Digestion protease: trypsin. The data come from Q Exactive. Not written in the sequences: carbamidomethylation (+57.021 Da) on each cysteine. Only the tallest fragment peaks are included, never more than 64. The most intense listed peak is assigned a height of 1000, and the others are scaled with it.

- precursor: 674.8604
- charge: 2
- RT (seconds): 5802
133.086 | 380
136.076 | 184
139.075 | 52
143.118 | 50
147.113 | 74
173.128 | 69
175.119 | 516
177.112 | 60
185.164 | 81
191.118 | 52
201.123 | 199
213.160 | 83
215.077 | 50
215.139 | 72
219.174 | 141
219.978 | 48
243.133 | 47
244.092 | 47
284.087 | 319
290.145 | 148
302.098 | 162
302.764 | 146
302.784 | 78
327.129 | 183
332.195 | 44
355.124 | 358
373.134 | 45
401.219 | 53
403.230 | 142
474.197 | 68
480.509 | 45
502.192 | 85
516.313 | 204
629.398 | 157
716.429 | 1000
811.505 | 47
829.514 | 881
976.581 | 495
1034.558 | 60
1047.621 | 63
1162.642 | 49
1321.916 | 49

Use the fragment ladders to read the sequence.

Precursor neutral mass is 1347.706 Da (m/z 674.8604, charge state 2+).

The y ions, taken from the C-terminus, build up from water plus a proton (19.018):
y1 175.119: +156.101 = R
y2 290.145: +115.026 = possibly D
y3 403.230: +113.085 = L/I
y4 516.313: +113.083 = L/I
y5 629.398: +113.085 = L/I
y6 716.429: +87.031 = S
y7 829.514: +113.085 = L/I
y8 976.581: +147.067 = F
y9 1047.621: +71.040 = A
y10 1162.642: +115.021 = D
Step from the final y ion to the whole peptide (MH+): 186.07 = a mass that would fit W, or A + D, or E + G

b ions in order from the N-terminus, measured from a proton (1.007):
b ion 302.098: +301.091 = a mass that would fit D + W
b ion 373.134: +71.036 = A

From these steps alone: [186.07]DAFLSLLL[115.026]R. Read L as L or I.

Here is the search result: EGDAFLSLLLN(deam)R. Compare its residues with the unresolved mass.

Gap 186.07 -> EG (186.064)
Gap 115.026 -> N(deam) (115.027)
Total: 1347.703 Da calculated, 1347.706 Da from the precursor.

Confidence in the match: near certain, 99%
Matched peaks:
ion	m/z
internal-LS-28	173.128
y1	175.119
internal-LS	201.123
internal-GDA	244.092
b3-18	284.087
y2	290.145
b3	302.098
internal-AFL	332.195
b4-18	355.124
b4	373.134
y3	403.230
b5-18	502.192
y4	516.313
y5	629.398
y6	716.429
y7-18	811.505
y7	829.514
y8	976.581
y9	1047.621
y10	1162.642